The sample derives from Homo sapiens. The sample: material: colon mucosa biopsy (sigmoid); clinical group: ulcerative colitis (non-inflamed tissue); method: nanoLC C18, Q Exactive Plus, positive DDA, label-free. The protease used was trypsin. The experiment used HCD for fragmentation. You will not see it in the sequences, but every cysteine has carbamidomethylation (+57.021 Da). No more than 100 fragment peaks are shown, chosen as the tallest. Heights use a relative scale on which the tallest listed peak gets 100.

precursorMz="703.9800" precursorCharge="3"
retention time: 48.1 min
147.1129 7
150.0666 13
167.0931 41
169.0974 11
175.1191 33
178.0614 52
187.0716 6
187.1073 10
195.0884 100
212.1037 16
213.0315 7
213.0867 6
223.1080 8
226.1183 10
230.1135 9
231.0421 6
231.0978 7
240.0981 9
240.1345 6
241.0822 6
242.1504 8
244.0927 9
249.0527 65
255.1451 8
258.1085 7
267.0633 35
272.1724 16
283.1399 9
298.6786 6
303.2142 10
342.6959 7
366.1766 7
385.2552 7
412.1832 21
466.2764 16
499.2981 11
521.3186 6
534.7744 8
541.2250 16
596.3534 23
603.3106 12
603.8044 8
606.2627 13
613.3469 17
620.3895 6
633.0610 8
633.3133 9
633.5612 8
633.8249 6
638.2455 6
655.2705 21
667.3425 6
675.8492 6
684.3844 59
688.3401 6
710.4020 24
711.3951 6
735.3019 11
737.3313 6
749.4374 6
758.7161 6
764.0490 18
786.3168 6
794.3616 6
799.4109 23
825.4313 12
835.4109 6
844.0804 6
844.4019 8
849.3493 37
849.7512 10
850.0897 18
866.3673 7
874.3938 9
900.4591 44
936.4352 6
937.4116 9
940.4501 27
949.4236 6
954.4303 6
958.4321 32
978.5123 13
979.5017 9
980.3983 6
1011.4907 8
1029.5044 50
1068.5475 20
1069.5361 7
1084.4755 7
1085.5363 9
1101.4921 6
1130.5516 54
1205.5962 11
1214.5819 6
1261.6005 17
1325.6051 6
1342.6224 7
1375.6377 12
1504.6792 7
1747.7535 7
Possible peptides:
  GHPAGGEENMTETDAFYKR, probability 99%
PTMs: none; Chemical formula: C89H132N26O32S; Calculated monoisotopic mass: 2108.9222 Da; Mass error: -1.9 ppm; Share of listed intensity explained: 49%; Bond coverage: 14 of 18; Protein's organism: Homo sapiens; Neutral mass: 2108.918 Da; Residues whose order the peaks leave open: G1-H2, P3-A4, G5-E7
Assignments:
195.0884: b2
684.3844: y5
1130.5516: y9
1029.5044: y8
900.4591: y7
167.0931: a2
849.3493: b9
175.1191: y1
958.4321: y17^2
799.4109: y6
412.1832: int PAGGE
613.3469: y4
1261.6005: y10
466.2764: y3
541.2250: b11^2
606.2627: b7
1375.6377: y11
169.0974: int PA
735.3019: b8
303.2142: y2
226.1183: int PAG
244.0927: int EN
283.1399: int PAGG
874.3938: y15^2
1011.4907: y8-18
231.0978: int TE
1747.7535: y15
1504.6792: y12
342.6959: y5^2
980.3983: b10
187.0716: int GE
949.4236: y17-18^2
213.0867: int TE-18